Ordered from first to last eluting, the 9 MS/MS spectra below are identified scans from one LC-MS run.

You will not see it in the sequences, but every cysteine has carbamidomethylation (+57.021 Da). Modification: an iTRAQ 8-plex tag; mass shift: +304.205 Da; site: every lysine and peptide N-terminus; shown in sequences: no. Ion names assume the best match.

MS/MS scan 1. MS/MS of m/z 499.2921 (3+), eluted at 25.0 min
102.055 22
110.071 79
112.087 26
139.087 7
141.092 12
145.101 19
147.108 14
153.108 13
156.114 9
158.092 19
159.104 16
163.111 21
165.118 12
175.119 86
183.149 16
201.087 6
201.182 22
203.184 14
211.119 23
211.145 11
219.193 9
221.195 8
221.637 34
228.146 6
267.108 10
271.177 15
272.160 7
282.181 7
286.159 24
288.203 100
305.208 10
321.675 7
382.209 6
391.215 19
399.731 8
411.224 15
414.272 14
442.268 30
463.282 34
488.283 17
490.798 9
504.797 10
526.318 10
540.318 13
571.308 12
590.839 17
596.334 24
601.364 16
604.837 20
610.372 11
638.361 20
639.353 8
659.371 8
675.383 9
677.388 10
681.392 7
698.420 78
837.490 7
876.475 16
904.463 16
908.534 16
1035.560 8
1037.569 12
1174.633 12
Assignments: 175.119 (y1+ +R) | 288.203 (y2+ +L) | 488.283 (y4+ +AE) | 601.364 (y5+ +L) | 698.420 (y6+ +P) | 463.282 (y8++ +AR) | 442.268 (b1+ +H) | 221.637 (b1++) | 571.308 (b2+ +E) | 286.159 (b2++) | 321.675 (b3++ +A) | 399.731 (b4++ +R) | 504.797 (b6++ +PL) | 540.318 (b7++ +A) | 604.837 (b8++ +E) | 158.092 (y1-NH3+) | 271.177 (y2-NH3+) | 681.392 (y6-NH3+) | 837.490 (y7-NH3+) | 908.534 (y8-NH3+) | 1037.569 (y9-NH3+) | 391.215 (b4-NH3++) | 596.334 (b8-NH3++) | 414.272 (a1+) | 183.149 (int. PL-CO) | 201.087 (int. EA) | 211.145 (int. PL) | 228.146 (int. AR) | 282.181 (int. PLA) | 411.224 (int. PLAE) | 102.055 (imm(E)) | 110.071 (imm(H)) | 112.087 (imm(R-NH3))
Matches:
* HEARPLAELR: confident
Precursor mass error: -1.9 ppm; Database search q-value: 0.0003

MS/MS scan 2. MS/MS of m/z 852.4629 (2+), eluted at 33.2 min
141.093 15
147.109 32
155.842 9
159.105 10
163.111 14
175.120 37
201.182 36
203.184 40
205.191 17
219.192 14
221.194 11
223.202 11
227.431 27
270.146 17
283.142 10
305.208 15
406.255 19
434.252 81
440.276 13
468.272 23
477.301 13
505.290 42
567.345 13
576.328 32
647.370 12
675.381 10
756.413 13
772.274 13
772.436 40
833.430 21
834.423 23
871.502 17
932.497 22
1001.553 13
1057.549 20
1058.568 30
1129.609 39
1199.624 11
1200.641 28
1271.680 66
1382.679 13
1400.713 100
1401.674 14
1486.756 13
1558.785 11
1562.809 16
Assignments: 175.120 (y1+ +R) | 675.381 (y7+) | 772.436 (y8+ +P) | 871.502 (y9+ +V) | 1057.549 (y11+ +GE) | 1199.624 (y13+ +AA) | 434.252 (b1+ +E) | 505.290 (b2+ +A) | 576.328 (b3+ +A) | 647.370 (b4+ +A) | 833.430 (b6+ +GE) | 932.497 (b7+ +V) | 406.255 (a1+) | 477.301 (a2+) | 270.146 (int. PAT)
Matches:
* EAAAGEVPATGALSR: confident
Precursor mass error: -2.6 ppm; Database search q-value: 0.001

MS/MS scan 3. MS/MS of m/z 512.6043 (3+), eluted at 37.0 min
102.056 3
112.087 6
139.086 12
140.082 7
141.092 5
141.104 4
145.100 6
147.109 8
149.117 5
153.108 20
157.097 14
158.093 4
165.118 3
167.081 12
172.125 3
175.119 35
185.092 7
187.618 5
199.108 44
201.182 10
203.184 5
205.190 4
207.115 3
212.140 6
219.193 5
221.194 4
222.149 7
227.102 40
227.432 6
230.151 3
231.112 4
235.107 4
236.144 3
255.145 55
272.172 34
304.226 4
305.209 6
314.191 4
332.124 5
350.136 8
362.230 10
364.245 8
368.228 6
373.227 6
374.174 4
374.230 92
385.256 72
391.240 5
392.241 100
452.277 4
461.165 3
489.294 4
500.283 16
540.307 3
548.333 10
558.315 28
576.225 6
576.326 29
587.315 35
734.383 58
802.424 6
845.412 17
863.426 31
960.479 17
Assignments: 175.119 (y1+ +R) | 272.172 (y2+ +P) | 385.256 (y3+ +L) | 500.283 (y4+ +D) | 587.315 (y5+ +S) | 734.383 (y6+ +F) | 863.426 (y7+ +E) | 960.479 (y8+ +P) | 392.241 (b1+ +S) | 489.294 (b2+ +P) | 576.326 (b3+ +S) | 802.424 (b5+ +PE) | 158.093 (y1-NH3+) | 255.145 (y2-NH3+) | 368.228 (y3-NH3+) | 845.412 (y7-H2O+) | 558.315 (b3-H2O+) | 364.245 (a1+) | 548.333 (a3+) | 157.097 (int. PS-CO) | 167.081 (int. PS-H2O) | 185.092 (int. PS) | 199.108 (int. PE-CO) | 207.115 (int. FS-CO) | 227.102 (int. PE) | 235.107 (int. FS) | 332.124 (int. FSD-H2O) | 350.136 (int. FSD) | 374.174 (int. PEF) | 102.056 (imm(E)) | 112.087 (imm(R-NH3))
Matches:
* SPSPEFSDLPR: confident
Precursor mass error: -1.5 ppm; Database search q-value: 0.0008

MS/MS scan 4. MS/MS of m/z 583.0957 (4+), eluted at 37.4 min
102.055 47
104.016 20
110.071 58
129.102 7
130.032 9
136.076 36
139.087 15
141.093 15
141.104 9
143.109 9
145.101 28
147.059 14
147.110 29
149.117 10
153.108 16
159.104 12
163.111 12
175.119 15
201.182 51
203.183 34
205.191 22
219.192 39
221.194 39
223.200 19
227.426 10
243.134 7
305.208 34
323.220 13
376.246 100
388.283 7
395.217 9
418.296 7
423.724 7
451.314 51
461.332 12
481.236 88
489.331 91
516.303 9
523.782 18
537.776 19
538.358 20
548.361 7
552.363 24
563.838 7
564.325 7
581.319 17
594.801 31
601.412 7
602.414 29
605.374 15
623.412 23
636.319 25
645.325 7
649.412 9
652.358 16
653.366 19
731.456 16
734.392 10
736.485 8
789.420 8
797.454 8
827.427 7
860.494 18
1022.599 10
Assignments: 451.314 (y1+ +K) | 552.363 (y2+ +T) | 623.412 (y3+ +A) | 736.485 (y4+ +I) | 649.412 (y6++ +KE) | 376.246 (b1+ +A) | 489.331 (b2+ +I) | 602.414 (b3+ +I) | 731.456 (b4+ +E) | 860.494 (b5+ +E) | 797.454 (b9++) | 461.332 (a2+) | 734.392 (int. EGDK) | 102.055 (imm(E)) | 305.208 (intact tag)
Matches:
* AIIEEGDKEIATK: confident
Precursor mass error: -5.6 ppm; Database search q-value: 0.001

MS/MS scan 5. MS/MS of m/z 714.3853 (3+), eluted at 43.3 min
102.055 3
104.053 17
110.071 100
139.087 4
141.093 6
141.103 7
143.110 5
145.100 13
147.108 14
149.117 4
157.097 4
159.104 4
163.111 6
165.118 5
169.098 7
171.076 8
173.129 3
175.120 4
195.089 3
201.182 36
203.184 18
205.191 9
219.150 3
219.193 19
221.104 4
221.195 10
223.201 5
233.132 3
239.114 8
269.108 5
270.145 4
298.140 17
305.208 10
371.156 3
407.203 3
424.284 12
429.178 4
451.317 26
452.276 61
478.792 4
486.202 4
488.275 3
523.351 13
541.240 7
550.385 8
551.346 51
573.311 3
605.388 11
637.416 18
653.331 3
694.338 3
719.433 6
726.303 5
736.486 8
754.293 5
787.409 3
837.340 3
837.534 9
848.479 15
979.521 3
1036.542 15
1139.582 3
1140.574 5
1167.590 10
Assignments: 451.317 (y1+ +K) | 550.385 (y2+ +V) | 637.416 (y3+ +S) | 736.486 (y4+ +V) | 837.534 (y5+ +T) | 452.276 (b1+ +F) | 551.346 (b2+ +V) | 719.433 (b4+ +PA) | 848.479 (b5+ +E) | 979.521 (b6+ +M) | 1036.542 (b7+ +G) | 1167.590 (b8+ +M) | 478.792 (y6-H2O++) | 573.311 (y8-NH3++) | 694.338 (b10-H2O++) | 424.284 (a1+) | 523.351 (a2+) | 1139.582 (a8+) | 141.103 (int. PA-CO) | 169.098 (int. PA) | 221.104 (int. HT-H2O) | 239.114 (int. HT) | 269.108 (int. MH) | 298.140 (int. PAE) | 429.178 (int. PAEM) | 486.202 (int. PAEMG) | 102.055 (imm(E)) | 104.053 (imm(M)) | 110.071 (imm(H))
Matches:
* FVPAEMGMHTVSVK: probable
Precursor mass error: -13.7 ppm; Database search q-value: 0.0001

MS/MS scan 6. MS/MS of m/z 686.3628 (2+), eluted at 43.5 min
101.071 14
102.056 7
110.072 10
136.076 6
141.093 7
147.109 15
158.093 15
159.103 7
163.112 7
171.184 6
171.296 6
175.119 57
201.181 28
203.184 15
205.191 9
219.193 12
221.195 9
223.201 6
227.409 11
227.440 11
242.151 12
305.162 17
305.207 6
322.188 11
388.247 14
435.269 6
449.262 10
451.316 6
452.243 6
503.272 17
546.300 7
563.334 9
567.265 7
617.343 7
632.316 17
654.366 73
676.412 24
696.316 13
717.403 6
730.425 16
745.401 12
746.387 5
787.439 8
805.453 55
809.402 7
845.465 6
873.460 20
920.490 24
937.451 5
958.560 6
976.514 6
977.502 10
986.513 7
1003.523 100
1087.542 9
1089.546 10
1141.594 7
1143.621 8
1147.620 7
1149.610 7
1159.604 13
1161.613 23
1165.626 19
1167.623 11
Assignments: 175.119 (y1+ +R) | 322.188 (y2+ +F) | 435.269 (y3+ +L) | 563.334 (y4+ +Q) | 676.412 (y5+ +L) | 805.453 (y6+ +E) | 920.490 (y7+ +D) | 452.243 (b1+ +M[Oxidation]) | 567.265 (b2+ +D) | 696.316 (b3+ +E) | 809.402 (b4+ +L) | 937.451 (b5+ +Q) | 158.093 (y1-NH3+) | 305.162 (y2-NH3+) | 546.300 (y4-NH3+) | 787.439 (y6-H2O+) | 503.272 (b2-CH4SO+) | 632.316 (b3-CH4SO+) | 745.401 (b4-CH4SO+) | 873.460 (b5-CH4SO+) | 654.366 (prec-CH4SO++) | 101.071 (imm(Q)) | 102.056 (imm(E))
Matches:
* M[Oxidation]DELQLFR: confident
Precursor mass error: -4.4 ppm; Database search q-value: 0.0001

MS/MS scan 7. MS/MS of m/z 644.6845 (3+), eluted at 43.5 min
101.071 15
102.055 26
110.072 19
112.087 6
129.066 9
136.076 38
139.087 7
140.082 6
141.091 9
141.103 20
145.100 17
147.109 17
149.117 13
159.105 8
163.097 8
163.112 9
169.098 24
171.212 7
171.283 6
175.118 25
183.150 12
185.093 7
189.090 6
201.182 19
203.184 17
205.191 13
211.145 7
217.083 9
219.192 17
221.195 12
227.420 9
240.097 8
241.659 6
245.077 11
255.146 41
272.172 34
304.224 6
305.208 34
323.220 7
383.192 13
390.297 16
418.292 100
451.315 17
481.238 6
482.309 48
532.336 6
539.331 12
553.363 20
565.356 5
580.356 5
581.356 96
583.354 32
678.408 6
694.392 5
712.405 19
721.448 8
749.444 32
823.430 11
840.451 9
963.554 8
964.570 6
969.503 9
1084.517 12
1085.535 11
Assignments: 175.118 (y1+ +R) | 272.172 (y2+ +P) | 482.309 (y4+ +PL) | 241.659 (y4++) | 583.354 (y5+ +T) | 712.405 (y6+ +E) | 840.451 (y7+ +Q) | 969.503 (y8+ +E) | 1084.517 (y9+ +D) | 418.292 (b1+ +L) | 581.356 (b2+ +Y) | 678.408 (b3+ +P) | 749.444 (b4+ +A) | 963.554 (b6+ +VD) | 255.146 (y2-NH3+) | 565.356 (y5-H2O+) | 694.392 (y6-H2O+) | 823.430 (y7-NH3+) | 390.297 (a1+) | 553.363 (a2+) | 721.448 (a4+) | 141.103 (int. PA-CO) | 169.098 (int. PA) | 183.150 (int. PL-CO) | 211.145 (int. PL) | 217.083 (int. DE-CO) | 245.077 (int. DE) | 383.192 (int. PAVD) | 101.071 (imm(Q)) | 102.055 (imm(E)) | 112.087 (imm(R-NH3)) | 136.076 (imm(Y))
Matches:
* LYPAVDEQETPLPR: confident
Precursor mass error: +0.5 ppm; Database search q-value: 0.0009

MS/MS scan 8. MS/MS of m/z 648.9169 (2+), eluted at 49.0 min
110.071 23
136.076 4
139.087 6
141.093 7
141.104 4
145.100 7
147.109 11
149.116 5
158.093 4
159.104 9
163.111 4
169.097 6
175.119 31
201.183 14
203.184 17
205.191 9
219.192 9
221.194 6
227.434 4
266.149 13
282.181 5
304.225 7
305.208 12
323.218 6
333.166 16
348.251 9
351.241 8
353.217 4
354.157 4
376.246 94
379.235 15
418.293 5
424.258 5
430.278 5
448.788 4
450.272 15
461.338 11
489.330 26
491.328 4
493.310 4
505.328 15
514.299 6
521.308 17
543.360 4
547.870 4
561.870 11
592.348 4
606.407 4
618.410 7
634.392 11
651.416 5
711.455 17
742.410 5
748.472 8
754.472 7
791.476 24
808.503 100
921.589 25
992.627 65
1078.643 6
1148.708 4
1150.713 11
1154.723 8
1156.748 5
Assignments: 175.119 (y1+ +R) | 430.278 (y4+ +AAL) | 543.360 (y5+ +L) | 711.455 (y7+ +PA) | 808.503 (y8+ +P) | 921.589 (y9+ +L) | 376.246 (b1+ +A) | 489.330 (b2+ +L) | 754.472 (b5+ +PPA) | 158.093 (y1-NH3+) | 791.476 (y8-NH3+) | 348.251 (a1+) | 461.338 (a2+) | 169.097 (int. PA) | 266.149 (int. PPA) | 282.181 (int. PAL) | 353.217 (int. PALA) | 379.235 (int. LPPA) | 424.258 (int. PALAA) | 450.272 (int. PPALA) | 521.308 (int. PPALAA)
Matches:
* ALPPALAALR: confident
Precursor mass error: -3.1 ppm; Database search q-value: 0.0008

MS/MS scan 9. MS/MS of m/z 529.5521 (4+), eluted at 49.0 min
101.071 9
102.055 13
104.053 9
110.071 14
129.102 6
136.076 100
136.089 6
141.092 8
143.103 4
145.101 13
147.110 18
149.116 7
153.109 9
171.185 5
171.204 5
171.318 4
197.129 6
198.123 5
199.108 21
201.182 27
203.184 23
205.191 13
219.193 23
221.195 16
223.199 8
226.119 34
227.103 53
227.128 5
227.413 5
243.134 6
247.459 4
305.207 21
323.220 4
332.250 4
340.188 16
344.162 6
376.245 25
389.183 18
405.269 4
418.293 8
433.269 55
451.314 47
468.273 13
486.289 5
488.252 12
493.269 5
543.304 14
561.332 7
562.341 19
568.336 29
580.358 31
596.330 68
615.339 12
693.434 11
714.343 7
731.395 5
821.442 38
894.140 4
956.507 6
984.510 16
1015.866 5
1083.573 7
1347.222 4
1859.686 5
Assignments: 451.314 (y1+ +K) | 580.358 (y2+ +E) | 693.434 (y3+ +L) | 376.245 (b1+ +A) | 433.269 (b2+ +G) | 596.330 (b3+ +Y) | 821.442 (b5+ +PQ) | 984.510 (b6+ +Y) | 1083.573 (b7+ +V) | 562.341 (y2-H2O+) | 405.269 (a2+) | 568.336 (a3+) | 956.507 (a6+) | 197.129 (int. VP) | 198.123 (int. PQ-CO) | 199.108 (int. PE-CO) | 226.119 (int. PQ) | 227.103 (int. PE) | 243.134 (int. EI) | 714.343 (int. PQYVPE) | 101.071 (imm(Q)) | 102.055 (imm(E)) | 136.076 (imm(Y))
Matches:
* AGYPQYVPEILEK: confident
Precursor mass error: -3.8 ppm; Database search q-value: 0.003

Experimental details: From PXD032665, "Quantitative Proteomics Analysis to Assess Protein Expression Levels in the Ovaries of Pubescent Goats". The analysed material came from Capra hircus. Experimental condition: strain: Anhui white goat; material: ovary; itraq mix: prepubertal and pubertal ovaries. The proteins were cleaved with trypsin. For these measurements the instrument was Q Exactive HF.